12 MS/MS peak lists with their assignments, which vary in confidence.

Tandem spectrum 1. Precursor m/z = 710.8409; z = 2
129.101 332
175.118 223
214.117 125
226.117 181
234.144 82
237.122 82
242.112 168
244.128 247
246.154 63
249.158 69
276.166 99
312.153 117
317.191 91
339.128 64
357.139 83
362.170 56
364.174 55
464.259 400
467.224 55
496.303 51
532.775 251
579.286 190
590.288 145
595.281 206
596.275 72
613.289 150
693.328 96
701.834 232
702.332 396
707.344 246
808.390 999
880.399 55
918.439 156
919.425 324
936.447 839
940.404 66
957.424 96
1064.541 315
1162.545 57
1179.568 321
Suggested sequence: (+27.99)-NVDKQTQDFAAR (strong)
Bond coverage: 10 of 11 | Order not shown by the fragments: N1-V2
Peak assignments: 175.118 = y1 | 214.117 = a2 | 242.112 = b2 | 244.128 = internal-DK | 246.154 = y2 | 317.191 = y3 | 339.128 = b3-18 | 357.139 = b3 | 464.259 = y4 | 467.224 = b4-18 | 532.775 = y9^2+ | 579.286 = y5 | 590.288 = y10^2+ | 595.281 = b5-18 | 613.289 = b5 | 701.834 = precursor-18^2+ | 702.332 = precursor-17^2+ | 707.344 = y6 | 808.390 = y7 | 918.439 = y8-18 | 919.425 = y8-17 | 936.447 = y8 | 940.404 = b8-17 | 957.424 = b8 | 1064.541 = y9 | 1162.545 = y10-17 | 1179.568 = y10

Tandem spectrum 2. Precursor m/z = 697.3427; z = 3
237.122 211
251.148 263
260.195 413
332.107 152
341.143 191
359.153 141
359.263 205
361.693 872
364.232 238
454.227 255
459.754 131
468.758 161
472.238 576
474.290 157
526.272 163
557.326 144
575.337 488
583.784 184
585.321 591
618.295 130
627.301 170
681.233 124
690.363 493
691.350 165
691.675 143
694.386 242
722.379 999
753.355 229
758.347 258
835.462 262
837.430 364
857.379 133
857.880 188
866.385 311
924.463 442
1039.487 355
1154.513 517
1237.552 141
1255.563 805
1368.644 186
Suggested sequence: (+27.99)-SDKIIHLTDDSFDTDVLK (weak); or S(+27.99)DKIIHLTDDSFDTDVLK (very weak)
The site of the modification is ambiguous.
Peak assignments for the leading candidate: 251.148 = internal-IH | 260.195 = y2 | 332.107 = internal-TDD | 341.143 = b3-18 | 359.153 = b3 | 359.263 = y3 | 361.693 = b6^2+ | 364.232 = internal-IIH | 454.227 = b4-18 | 459.754 = b8-18^2+ | 468.758 = b8^2+ | 472.238 = b4 | 474.290 = y4 | 526.272 = b9^2+ | 557.326 = y5-18 | 575.337 = y5 | 583.784 = b10^2+ | 585.321 = b5 | 618.295 = b11-18^2+ | 627.301 = b11^2+ | 690.363 = y6 | 691.675 = precursor-17^3+ | 694.386 = a6 | 722.379 = b6 | 753.355 = y13^2+ | 758.347 = b13^2+ | 835.462 = b7 | 837.430 = y7 | 857.379 = b15-18^2+ | 857.880 = b15-18^2+ isotope | 866.385 = b15^2+ | 924.463 = y8 | 1039.487 = y9 | 1154.513 = y10 | 1237.552 = y11-18 | 1255.563 = y11 | 1368.644 = y12

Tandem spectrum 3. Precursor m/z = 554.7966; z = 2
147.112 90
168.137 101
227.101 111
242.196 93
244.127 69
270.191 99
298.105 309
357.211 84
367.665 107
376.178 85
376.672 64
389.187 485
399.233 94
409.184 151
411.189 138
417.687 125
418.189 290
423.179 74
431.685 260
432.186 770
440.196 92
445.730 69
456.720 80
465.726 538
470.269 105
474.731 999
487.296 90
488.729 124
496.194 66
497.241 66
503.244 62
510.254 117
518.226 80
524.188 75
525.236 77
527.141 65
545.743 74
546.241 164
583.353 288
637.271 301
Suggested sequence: KDILEVIC(+47.98)K (weak)
Peak assignments: 147.112 = y1 | 227.101 = b2-17 | 244.127 = b2 | 298.105 = y2 | 357.211 = b3 | 411.189 = y3 | 510.254 = y4

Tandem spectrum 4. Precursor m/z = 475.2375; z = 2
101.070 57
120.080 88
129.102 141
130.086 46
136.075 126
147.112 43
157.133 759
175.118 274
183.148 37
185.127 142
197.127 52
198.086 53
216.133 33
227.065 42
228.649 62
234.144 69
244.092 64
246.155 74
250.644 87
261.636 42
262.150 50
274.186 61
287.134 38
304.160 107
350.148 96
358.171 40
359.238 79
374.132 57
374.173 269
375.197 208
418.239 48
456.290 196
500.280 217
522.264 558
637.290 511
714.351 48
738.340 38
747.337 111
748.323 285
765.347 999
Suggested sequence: AIQDFAER (very strong)
Bond coverage: 6 of 7 | Order not shown by the fragments: A1-I2
Peak assignments: 101.070 = Q immonium | 120.080 = F immonium | 157.133 = a2 | 175.118 = y1 | 185.127 = b2 | 244.092 = internal-QD | 261.636 = y4^2+ | 287.134 = y2-17 | 304.160 = y2 | 358.171 = y3-17 | 374.173 = y6-18^2+ | 375.197 = y3 | 522.264 = y4 | 637.290 = y5 | 747.337 = y6-18 | 748.323 = y6-17 | 765.347 = y6

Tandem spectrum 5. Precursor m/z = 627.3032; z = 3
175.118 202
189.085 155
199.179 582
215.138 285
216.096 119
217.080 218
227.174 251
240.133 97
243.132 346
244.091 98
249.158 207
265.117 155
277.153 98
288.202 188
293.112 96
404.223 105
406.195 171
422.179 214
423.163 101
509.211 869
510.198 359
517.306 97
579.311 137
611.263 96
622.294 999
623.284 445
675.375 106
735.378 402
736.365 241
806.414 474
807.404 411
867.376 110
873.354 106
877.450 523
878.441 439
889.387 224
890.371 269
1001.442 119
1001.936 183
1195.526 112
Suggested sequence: SQ(+0.98)DTTLNELAALLSC(+57.02)SR (moderate); or SQDTTLN(+0.98)ELAALLSC(+57.02)SR (very weak)
The site of the modification is ambiguous.
Peak assignments for the leading candidate: 175.118 = y1 | 189.085 = a2 | 199.179 = internal-LL-28 | 215.138 = internal-TL | 216.096 = internal-NE-28 | 217.080 = b2 | 227.174 = internal-LL | 243.132 = internal-EL | 244.091 = internal-NE | 422.179 = y3 | 509.211 = y4 | 622.294 = y5 | 735.378 = y6 | 806.414 = y7 | 877.450 = y8 | 890.371 = b8

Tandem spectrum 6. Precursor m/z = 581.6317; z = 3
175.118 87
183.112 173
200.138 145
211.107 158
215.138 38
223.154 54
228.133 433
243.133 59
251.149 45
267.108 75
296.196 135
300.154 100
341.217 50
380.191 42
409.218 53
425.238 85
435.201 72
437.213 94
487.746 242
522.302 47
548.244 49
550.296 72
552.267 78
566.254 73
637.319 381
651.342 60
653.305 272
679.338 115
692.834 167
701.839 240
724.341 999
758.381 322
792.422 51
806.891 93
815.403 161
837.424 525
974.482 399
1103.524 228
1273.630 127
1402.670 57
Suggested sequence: LNLEGLEHIAAFMQ(+0.98)R (very strong)
Bond coverage: 11 of 14 | Order not shown by the fragments: G5-L6, A11-F12, M13-Q14
Peak assignments: 175.118 = y1 | 200.138 = a2 | 211.107 = b2-17 | 215.138 = internal-LE-28 | 223.154 = internal-HI-28 | 228.133 = b2 | 243.133 = internal-LE | 251.149 = internal-HI | 267.108 = internal-EH | 300.154 = internal-LEG | 341.217 = b3 | 380.191 = internal-LEH | 435.201 = y3 | 437.213 = internal-GLEH | 487.746 = y8^2+ | 552.267 = y9^2+ | 637.319 = y11^2+ | 653.305 = y5 | 692.834 = y12-18^2+ | 701.839 = y12^2+ | 724.341 = y6 | 758.381 = y13^2+ | 806.891 = y14-17^2+ | 815.403 = y14^2+ | 837.424 = y7 | 974.482 = y8 | 1103.524 = y9 | 1273.630 = y11 | 1402.670 = y12

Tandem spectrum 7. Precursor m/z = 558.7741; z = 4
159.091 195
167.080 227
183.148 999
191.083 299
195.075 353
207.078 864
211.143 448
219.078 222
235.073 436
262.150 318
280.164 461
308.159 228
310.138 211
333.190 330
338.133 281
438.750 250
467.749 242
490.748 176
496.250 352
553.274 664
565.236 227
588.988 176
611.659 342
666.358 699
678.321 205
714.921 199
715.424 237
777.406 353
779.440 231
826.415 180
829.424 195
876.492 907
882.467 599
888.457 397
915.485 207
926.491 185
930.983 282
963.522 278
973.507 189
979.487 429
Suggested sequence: none found

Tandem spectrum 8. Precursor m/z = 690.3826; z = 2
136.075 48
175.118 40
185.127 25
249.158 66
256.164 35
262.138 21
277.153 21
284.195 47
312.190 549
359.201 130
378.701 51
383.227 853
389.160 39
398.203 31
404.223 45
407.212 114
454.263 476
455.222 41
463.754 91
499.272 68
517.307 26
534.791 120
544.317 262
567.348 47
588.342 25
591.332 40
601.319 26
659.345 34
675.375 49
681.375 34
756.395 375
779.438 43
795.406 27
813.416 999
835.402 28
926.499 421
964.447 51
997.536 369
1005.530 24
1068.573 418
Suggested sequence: (+27.99)-GIIAALGPDGKPSR (strong)
Bond coverage: 10 of 13 | Order not shown by the fragments: G1-I2, G10-K11, P12-S13
Peak assignments: 175.118 = y1 | 185.127 = internal-IA | 256.164 = internal-IAA | 284.195 = a3 | 312.190 = b3 | 359.201 = y3 | 378.701 = y7^2+ | 383.227 = b4 | 398.203 = y8-18^2+ | 407.212 = y8^2+ | 454.263 = b5 | 463.754 = y9^2+ | 499.272 = y10^2+ | 534.791 = y11^2+ | 544.317 = y5 | 567.348 = b6 | 591.332 = y12^2+ | 659.345 = y6 | 681.375 = precursor-18^2+ | 756.395 = y7 | 795.406 = y8-18 | 813.416 = y8 | 926.499 = y9 | 997.536 = y10 | 1068.573 = y11

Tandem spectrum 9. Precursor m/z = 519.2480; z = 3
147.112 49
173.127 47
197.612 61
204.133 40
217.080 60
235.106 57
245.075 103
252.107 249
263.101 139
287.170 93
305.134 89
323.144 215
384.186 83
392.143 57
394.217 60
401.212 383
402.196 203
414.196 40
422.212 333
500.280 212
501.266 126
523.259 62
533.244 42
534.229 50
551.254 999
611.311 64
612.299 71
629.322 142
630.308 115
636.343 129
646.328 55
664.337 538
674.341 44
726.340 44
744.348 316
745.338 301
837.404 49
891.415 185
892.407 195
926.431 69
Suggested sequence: HNAVEIFDEVN(-17.03)TGK (moderate)
Peak assignments: 147.112 = y1 | 204.133 = y2 | 217.080 = internal-DE-28 | 235.106 = internal-FD-28 | 245.075 = internal-DE | 252.107 = b2 | 263.101 = internal-FD | 287.170 = y3-18 | 305.134 = b3-18 | 323.144 = b3 | 384.186 = y4-18 | 392.143 = internal-FDE | 394.217 = a4 | 402.196 = y4 | 414.196 = internal-NAVE | 422.212 = b4 | 501.266 = y5 | 523.259 = a5 | 533.244 = b5-18 | 534.229 = b5-17 | 551.254 = b5 | 612.299 = y6-18 | 630.308 = y6 | 636.343 = a6 | 646.328 = b6-18 | 664.337 = b6 | 745.338 = y7 | 892.407 = y8 | 926.431 = b8

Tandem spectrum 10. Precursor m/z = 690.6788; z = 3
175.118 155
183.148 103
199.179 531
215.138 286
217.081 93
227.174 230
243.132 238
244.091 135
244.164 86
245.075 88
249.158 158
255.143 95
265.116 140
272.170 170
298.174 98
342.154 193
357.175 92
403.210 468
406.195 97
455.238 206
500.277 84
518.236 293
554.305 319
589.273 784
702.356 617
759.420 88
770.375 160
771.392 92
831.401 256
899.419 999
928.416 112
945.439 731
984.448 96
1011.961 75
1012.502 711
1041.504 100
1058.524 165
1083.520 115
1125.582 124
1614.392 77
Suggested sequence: GFHLVTDEILNQ(+0.98)LADMPR (very strong)
Bond coverage: 14 of 17 | Order not shown by the fragments: G1-H3, T6-D7
Peak assignments: 175.118 = y1 | 199.179 = internal-IL-28 | 215.138 = internal-EI-28 | 217.081 = internal-TD | 227.174 = internal-IL | 243.132 = internal-EI | 244.091 = internal-NQ(+0.98) | 245.075 = internal-DE | 255.143 = y2-17 | 272.170 = y2 | 342.154 = b3 | 357.175 = internal-LNQ(+0.98) | 403.210 = y3 | 455.238 = b4 | 518.236 = y4 | 554.305 = b5 | 589.273 = y5 | 702.356 = y6 | 770.375 = b7 | 831.401 = y7 | 899.419 = b8 | 928.416 = y8-17 | 945.439 = y8 | 1012.502 = b9 | 1041.504 = y9-17 | 1058.524 = y9 | 1125.582 = b10

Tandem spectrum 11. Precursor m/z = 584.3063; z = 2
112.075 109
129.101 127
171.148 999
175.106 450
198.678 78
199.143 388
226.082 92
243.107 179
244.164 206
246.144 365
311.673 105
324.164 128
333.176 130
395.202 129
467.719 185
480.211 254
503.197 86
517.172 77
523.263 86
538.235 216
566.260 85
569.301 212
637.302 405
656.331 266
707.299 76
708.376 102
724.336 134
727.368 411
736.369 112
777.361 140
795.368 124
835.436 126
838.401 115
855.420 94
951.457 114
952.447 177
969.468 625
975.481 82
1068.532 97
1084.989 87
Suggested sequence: unknown

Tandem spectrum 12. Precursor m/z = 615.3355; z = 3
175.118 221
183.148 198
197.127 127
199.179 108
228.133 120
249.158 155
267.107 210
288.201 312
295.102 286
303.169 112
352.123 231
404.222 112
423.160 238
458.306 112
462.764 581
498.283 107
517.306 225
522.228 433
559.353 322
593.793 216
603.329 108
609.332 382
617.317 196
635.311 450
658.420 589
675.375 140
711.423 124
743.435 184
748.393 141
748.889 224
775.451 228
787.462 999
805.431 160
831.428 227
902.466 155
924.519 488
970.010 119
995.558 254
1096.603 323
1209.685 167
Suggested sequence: (+27.99)-EHGAVILTAHEVTGLIR (strong)
Bond coverage: 14 of 16 | Order not shown by the fragments: E1-H2, G14-L15
Peak assignments: 175.118 = y1 | 228.133 = internal-GAV | 267.107 = a2 | 288.201 = y2 | 295.102 = b2 | 352.123 = b3 | 423.160 = b4 | 458.306 = y4 | 462.764 = y8^2+ | 498.283 = y9^2+ | 517.306 = y15^3+ | 522.228 = b5 | 559.353 = y5 | 593.793 = b11^2+ | 609.332 = precursor-18^3+ | 635.311 = b6 | 658.420 = y6 | 711.423 = y13^2+ | 748.393 = b7 | 775.451 = y15^2+ | 787.462 = y7 | 831.428 = b8-18 | 902.466 = b9-18 | 924.519 = y8 | 995.558 = y9 | 1096.603 = y10 | 1209.685 = y11

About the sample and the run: For digestion, trypsin was used. Peptides were fragmented with HCD and the spectra were recorded on Orbitrap Fusion Lumos.